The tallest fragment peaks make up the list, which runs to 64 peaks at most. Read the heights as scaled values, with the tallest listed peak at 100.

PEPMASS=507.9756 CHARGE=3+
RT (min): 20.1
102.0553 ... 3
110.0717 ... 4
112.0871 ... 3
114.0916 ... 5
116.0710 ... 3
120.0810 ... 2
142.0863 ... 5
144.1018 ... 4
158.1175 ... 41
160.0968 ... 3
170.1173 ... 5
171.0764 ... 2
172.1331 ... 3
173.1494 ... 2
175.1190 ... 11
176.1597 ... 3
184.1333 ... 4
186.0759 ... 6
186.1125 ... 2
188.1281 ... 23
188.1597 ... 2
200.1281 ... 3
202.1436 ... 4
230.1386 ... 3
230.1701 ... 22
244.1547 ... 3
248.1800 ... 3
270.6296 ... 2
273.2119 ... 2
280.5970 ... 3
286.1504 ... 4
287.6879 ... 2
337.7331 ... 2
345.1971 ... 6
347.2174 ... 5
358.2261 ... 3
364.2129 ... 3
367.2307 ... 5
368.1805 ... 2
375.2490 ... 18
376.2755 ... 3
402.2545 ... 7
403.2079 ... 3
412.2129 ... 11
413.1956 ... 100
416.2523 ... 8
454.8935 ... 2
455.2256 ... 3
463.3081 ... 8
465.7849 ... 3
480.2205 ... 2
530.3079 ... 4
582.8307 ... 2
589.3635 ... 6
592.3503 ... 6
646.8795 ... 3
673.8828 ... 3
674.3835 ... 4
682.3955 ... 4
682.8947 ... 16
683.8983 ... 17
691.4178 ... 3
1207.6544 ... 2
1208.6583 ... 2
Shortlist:
1. [TMT6plex]-DK[TMT6plex]EVESK[TMT6plex]	fairly high
Modified residues: a TMT 6/10/11-plex tag on the N-terminus, a TMT 6/10/11-plex tag on K2 and a TMT 6/10/11-plex tag on K7
Calculated mass: 1520.9019 Da
Cleavages seen: 5 of 6
Species: Mus musculus
Neutral mass: 1520.905 Da
Order taken from the database: K2-E3
Fragment matches: {"102.0553": "immonium E", "230.1701": "whole tag", "345.1971": "b1", "376.2755": "y1", "416.2523": "b3++", "463.3081": "y2", "465.7849": "b4++", "530.3079": "b5++", "589.3635": "y6++", "592.3503": "y3", "691.4178": "y4"}

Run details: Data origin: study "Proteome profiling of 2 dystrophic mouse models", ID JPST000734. Organism of origin: Mus musculus. Proteins were subjected to digestion with trypsin. The mass spectrometer used was Q Exactive, with HCD as the fragmentation method.